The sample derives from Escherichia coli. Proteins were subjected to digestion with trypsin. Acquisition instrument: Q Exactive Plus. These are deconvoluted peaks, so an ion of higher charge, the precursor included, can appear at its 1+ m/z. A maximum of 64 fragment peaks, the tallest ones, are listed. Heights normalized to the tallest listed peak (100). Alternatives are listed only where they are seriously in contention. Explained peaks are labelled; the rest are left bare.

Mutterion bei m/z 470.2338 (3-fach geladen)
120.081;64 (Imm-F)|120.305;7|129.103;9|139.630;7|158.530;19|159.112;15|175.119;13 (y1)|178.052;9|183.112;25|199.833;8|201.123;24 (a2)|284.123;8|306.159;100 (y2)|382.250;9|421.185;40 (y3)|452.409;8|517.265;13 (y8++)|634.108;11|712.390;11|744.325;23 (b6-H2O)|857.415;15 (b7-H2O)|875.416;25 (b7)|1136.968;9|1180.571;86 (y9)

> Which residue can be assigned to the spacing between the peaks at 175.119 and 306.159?
The step is 131.040; methionine (M) has residue mass 131.040 and matches it.

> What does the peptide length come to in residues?
The peptide has 11 residues.

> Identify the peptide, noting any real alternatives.
EVFDRDLLDMR, 0.99

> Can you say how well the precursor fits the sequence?
Referenced to the computed m/z of 470.2345, the error is -1.5 ppm.

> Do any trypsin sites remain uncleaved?
Yes: after R5 (1 in all).